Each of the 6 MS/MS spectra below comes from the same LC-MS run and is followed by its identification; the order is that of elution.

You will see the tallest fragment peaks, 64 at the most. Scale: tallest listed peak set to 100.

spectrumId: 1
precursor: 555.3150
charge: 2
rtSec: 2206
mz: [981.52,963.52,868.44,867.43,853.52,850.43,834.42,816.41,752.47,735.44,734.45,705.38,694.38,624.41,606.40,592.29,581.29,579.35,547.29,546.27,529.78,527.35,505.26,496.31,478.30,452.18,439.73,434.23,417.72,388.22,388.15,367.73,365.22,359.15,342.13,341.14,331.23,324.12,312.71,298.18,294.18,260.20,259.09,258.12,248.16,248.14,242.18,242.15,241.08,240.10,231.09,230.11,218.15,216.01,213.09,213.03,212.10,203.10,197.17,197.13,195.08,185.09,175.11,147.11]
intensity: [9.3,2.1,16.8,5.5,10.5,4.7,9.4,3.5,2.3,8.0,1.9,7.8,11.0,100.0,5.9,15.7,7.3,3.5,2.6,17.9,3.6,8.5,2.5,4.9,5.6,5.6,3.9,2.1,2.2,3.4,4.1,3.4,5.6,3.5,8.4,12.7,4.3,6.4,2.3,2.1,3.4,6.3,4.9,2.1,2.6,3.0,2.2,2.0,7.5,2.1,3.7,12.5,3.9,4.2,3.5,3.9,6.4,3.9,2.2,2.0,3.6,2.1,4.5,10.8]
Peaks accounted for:
ion	m/z
y1 +K	147.11
y2 +L	260.20
y5 +YGV	579.35
y6 +D	694.38
y8 +SS	868.44
y9 +L	981.52
b2 +KL	242.18
b8	850.43
b9 +L	963.52
Candidates, best first:
  KLSSDYGVLK (firm, 99%)
Elemental formula: C50H84N12O16
Protein match: Peroxiredoxin-2 (PRDX2, Q9BGI3)
Residues the ladder does not order: Y6-V8
Further peaks fit a co-eluting peptide: EETQPPVALK (2+), giving b2 259.09, y3 331.23, y5 527.35, y6 624.41, y8 853.52

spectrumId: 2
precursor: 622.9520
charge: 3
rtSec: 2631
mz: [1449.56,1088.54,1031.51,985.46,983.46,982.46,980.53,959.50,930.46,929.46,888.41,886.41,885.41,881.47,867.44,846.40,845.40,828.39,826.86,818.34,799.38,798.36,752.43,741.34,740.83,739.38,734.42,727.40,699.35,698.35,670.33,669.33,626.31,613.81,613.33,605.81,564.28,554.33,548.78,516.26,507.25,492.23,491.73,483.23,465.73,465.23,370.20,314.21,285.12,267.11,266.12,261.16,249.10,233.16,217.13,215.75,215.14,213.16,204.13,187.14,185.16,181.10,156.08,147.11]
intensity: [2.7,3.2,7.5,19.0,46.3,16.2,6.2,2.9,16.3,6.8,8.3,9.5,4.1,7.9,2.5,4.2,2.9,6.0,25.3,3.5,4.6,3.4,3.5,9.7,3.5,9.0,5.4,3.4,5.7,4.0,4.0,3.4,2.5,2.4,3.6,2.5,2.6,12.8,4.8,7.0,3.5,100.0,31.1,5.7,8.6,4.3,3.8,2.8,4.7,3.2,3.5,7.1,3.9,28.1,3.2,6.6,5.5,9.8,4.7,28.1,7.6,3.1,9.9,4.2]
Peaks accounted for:
ion	m/z
y1 +K	147.11
y2 +G	204.13
y12^2+	740.83
y14^2+ +GD	826.86
b2 +TI	215.14
y6-H2O	699.35
y14-NH3^2+	818.34
a2	187.14
Candidates, best first:
  TIGDMFQNQDRNQDGK (good, 90%)
Elemental formula: C75H119N25O29S
Protein match: Peptidyl-prolyl cis-trans isomerase FKBP10 (FKBP10, Q2HJ89)
Residues the ladder does not order: T1-I2, G3-D4, M5-D14

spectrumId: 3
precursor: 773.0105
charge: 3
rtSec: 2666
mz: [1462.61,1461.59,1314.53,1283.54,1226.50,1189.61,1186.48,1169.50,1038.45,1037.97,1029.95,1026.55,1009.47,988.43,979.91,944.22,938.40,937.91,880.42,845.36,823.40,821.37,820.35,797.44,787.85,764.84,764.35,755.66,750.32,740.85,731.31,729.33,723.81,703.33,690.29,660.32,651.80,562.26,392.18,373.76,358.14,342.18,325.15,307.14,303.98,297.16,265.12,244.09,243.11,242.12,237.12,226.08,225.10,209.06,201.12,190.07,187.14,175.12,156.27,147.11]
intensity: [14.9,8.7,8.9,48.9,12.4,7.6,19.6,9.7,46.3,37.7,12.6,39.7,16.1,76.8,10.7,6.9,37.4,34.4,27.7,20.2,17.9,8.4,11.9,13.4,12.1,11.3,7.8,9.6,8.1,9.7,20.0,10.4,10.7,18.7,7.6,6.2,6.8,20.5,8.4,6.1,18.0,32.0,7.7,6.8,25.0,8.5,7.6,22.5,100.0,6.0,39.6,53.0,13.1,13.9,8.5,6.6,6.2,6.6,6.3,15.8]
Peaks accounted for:
ion	m/z
y1 +K	147.11
y2 +C[Carbamidomethyl]	307.14
y5 +GPT	562.26
y7 +EE	820.35
y10 +DNH	1186.48
y11 +Q	1314.53
y12 +F	1461.59
y12^2+	731.31
y13^2+ +I	787.85
y14^2+ +D	845.36
y16^2+ +GQ	937.91
y17^2+ +T	988.43
y18^2+ +V	1037.97
b2 +NQ	243.11
b3 +V	342.18
y17-NH3^2+	979.91
b2-H2O	225.10
b2-NH3	226.08
b3-NH3	325.15
internal VT	201.12
internal QD	244.09
internal QDN	358.14
Candidates, best first:
  NQVTGQDIFQDNHEEGPTC[Carbamidomethyl]K (firm, 99%)
Elemental formula: C95H145N29O37S
Protein match: X-ray repair cross-complementing protein 5 (XRCC5, A0AAA9T9H6)
Residues the ladder does not order: N1-Q2, G5-Q6, D11-H13, G16-T18

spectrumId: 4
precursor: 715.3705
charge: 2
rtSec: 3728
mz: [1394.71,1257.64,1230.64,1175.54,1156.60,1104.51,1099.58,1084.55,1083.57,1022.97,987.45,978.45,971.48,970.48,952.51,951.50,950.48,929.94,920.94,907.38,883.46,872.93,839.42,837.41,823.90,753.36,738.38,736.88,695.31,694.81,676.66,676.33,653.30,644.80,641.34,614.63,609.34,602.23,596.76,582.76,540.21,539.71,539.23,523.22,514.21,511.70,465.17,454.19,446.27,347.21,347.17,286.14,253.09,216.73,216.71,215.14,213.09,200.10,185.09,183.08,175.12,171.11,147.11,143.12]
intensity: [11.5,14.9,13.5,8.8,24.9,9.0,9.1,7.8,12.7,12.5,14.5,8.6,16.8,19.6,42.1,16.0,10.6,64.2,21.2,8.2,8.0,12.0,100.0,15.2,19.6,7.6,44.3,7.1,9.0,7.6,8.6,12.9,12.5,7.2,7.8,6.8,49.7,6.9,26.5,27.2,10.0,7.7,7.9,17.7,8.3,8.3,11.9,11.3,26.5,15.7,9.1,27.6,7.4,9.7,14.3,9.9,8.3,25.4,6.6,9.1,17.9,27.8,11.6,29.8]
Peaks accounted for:
ion	m/z
y1 +K	147.11
y7	883.46
y8 +S	970.48
y9 +L	1083.57
y10 +F	1230.64
b2 +AQ	200.10
b3 +F	347.17
b6 +LSE	676.33
b2-NH3	183.08
Candidates, best first:
  AQFLSEELEHVK (good, 90%)
Elemental formula: C64H100N16O21
Protein match: Filamin A interacting protein 1 like (FILIP1L, F1MJB0)
Residues the ladder does not order: A1-Q2, E7-V11
Further peaks fit a co-eluting peptide: VADPDHDHTGFLTEYVATR (3+), giving b2 171.11, y1 175.12, b3 286.14, y4 446.27, y5 609.34, y6 738.38, y7 839.42, y8 952.51, y9 1099.58, y10 1156.60, y11 1257.64, y12 1394.71

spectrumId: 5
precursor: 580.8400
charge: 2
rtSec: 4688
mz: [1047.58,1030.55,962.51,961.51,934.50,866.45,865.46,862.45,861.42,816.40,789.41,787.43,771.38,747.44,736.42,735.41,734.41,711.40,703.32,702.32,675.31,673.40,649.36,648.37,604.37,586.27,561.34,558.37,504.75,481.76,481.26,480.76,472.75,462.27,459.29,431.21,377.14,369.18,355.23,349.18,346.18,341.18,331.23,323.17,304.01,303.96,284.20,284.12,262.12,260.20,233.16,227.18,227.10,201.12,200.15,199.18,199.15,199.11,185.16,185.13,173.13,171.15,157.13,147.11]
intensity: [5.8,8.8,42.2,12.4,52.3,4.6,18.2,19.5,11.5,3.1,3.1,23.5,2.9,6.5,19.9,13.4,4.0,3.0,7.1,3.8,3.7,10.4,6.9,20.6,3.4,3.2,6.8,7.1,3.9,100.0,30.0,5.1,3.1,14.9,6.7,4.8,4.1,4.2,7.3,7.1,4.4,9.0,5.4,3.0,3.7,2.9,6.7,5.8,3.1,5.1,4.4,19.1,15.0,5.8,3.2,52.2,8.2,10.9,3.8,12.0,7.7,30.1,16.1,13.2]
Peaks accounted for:
ion	m/z
y1 +K	147.11
y2 +L	260.20
y3 +A	331.23
y4 +Q	459.29
y5 +V	558.37
y7 +ND	787.43
y8 +F	934.50
y9 +L	1047.58
b2 +LL	227.18
y9-NH3	1030.55
a2	199.18
internal FND	377.14
Candidates, best first:
  LLFNDVQALK (firm, 99%)
Elemental formula: C54H89N13O15
Protein match: Plectin (PLEC, A0A3Q1MRS3)
Residues the ladder does not order: N4-D5
Further peaks fit a co-eluting peptide: AIVAIENPADVSVISSR (3+), giving b2 185.13, b3 284.20, y3 349.18, b4 355.23, y4 462.27, y5 561.34, y6 648.37, b7 711.40, y7 747.44

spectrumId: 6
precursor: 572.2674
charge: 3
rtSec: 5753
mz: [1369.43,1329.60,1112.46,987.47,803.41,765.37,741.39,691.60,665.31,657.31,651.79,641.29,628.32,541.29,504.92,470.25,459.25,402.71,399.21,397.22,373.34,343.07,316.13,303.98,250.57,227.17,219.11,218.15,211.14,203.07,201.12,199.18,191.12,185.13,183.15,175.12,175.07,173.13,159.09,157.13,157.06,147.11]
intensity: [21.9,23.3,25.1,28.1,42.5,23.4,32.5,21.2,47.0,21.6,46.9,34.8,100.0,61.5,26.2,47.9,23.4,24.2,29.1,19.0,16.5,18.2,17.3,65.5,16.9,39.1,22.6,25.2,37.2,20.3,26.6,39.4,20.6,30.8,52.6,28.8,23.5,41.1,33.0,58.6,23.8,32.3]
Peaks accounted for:
ion	m/z
y1 +R	175.12
y3 +SH	399.21
y4 +A	470.25
y5 +A	541.29
y6 +S	628.32
y7 +L	741.39
y9 +DM	987.47
y11^2+ +WE	651.79
b2 +SD	203.07
a2	175.07
internal PLW	397.22
internal PLWED	641.29
immonium W	159.09
Candidates, best first:
  SDPLWEDMLSAASHR (firm, 99%)
Elemental formula: C73H111N21O25S
Protein match: Protein FAM234A (FAM234A, Q2HJE5)
Residues the ladder does not order: S1-D2, P3-L4, W5-E6, D7-M8, S13-H14

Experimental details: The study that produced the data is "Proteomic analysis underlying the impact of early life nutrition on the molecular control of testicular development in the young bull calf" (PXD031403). Taxon: Bos taurus. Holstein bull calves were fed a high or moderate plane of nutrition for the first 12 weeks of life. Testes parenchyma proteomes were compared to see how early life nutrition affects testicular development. Conditions of this sample: material: testes parenchyma. Digest: trypsin. Setup: Q Exactive, HCD.